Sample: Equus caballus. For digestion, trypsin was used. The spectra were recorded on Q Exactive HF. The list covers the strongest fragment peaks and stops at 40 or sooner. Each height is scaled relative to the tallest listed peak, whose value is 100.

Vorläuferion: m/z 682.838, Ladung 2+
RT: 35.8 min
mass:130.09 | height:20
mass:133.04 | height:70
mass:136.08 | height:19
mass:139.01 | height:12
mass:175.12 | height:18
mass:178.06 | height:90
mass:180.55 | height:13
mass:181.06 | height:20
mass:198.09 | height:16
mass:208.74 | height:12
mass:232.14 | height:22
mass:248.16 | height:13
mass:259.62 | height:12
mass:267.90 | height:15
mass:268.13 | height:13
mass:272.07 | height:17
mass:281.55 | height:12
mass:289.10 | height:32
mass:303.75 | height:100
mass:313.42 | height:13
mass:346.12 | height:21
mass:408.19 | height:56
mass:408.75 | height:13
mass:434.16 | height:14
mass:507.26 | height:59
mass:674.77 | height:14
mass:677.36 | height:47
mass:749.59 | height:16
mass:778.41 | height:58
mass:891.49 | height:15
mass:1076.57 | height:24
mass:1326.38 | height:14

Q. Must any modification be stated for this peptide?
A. Yes, this peptide has carbamidomethylation on C1 and carbamidomethylation on C10.

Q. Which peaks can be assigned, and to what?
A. 248.16 (y2 +TK); 408.19 (y3 +C(cam)); 507.26 (y4 +V); 677.36 (y6 +GI); 778.41 (y7 +T); 891.49 (y8 +L); 1076.57 (y10 +GQ); 289.10 (b2 +C(cam)Q); 346.12 (b3 +G); 130.09 (y1-NH3); 272.07 (b2-NH3); 133.04 (a1)

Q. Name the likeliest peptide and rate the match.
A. C(cam)QGQLTGIVC(cam)TK (prob. 99%)

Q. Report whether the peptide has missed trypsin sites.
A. The peptide contains none.

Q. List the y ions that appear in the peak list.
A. y2, y3, y4, y6, y7, y8 and y10.

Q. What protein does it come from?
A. Fibrillin-2 (FBN2, F6ZXJ2), residues 225 to 236.